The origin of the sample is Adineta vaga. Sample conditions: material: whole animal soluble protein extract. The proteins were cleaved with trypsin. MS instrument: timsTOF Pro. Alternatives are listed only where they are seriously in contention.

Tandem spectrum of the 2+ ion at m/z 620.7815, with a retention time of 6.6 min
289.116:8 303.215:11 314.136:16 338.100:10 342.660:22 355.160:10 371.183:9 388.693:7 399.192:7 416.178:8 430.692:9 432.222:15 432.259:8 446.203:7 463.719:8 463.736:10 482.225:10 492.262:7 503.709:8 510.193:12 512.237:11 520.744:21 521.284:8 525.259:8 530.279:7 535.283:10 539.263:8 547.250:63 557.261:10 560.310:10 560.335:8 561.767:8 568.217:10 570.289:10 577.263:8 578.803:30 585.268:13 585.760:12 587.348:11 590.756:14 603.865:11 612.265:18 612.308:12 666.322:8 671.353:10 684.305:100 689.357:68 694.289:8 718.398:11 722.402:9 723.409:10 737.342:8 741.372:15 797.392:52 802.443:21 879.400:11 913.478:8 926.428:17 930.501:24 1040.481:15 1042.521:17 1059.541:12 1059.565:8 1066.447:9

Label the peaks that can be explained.
y6^2+ (342.660); y4 (432.222); y8^2+ (463.719); y9-17^2+ (512.237); y9^2+ (520.744); y5 (547.250); b5 (557.261); y10^2+ (585.268); parent-17^2+ (612.265); y6 (684.305); y7 (797.392); y8 (926.428); y9 (1040.481); b10 (1066.447)

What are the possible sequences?
1. AENELHDAADR (high)